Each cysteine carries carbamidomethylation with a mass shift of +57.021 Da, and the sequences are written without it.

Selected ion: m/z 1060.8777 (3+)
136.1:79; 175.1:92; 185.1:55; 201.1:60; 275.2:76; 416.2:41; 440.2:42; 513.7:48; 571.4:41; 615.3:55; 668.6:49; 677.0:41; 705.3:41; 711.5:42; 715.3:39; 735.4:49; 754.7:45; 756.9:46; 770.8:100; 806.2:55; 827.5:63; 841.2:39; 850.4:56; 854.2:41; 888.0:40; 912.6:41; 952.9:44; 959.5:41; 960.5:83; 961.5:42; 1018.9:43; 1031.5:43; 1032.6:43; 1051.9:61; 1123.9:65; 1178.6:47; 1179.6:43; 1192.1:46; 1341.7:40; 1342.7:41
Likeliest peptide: HHGAKPAAVVGQSLGEAAASYFAGGLSLADATR - fairly confident, 90%
PTMs: none
Formula: C139H218N42O44
Calculated monoisotopic mass: 3179.6112 Da
Mass error: +0.0 ppm
Bond coverage: 8 of 32
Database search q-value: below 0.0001
Observed mass: 3179.611 Da
Residues the ladder does not order: G3-E16, A18-S20, G24-T32
Fragment ions:
immonium Y	136.1
y1	175.1
b2	275.2
b16²⁺	770.8
b17²⁺	806.2
y10	960.5
y10 M+1	961.5
y11	1031.5
y12	1178.6
y12 M+1	1179.6
y13	1341.7
y13 M+1	1342.7

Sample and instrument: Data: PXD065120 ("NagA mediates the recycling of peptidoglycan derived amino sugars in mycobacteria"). Material from Mycolicibacterium smegmatis was analysed. The sample: material: whole cells; medium: Middlebrook 7H9; time: mid-exponential phase (OD600 0.8); genotype: wild type. The proteins had been digested by trypsin. Mass spectrometer used: Orbitrap Fusion. Fragment masses are of low resolution, good to about 0.5 m/z.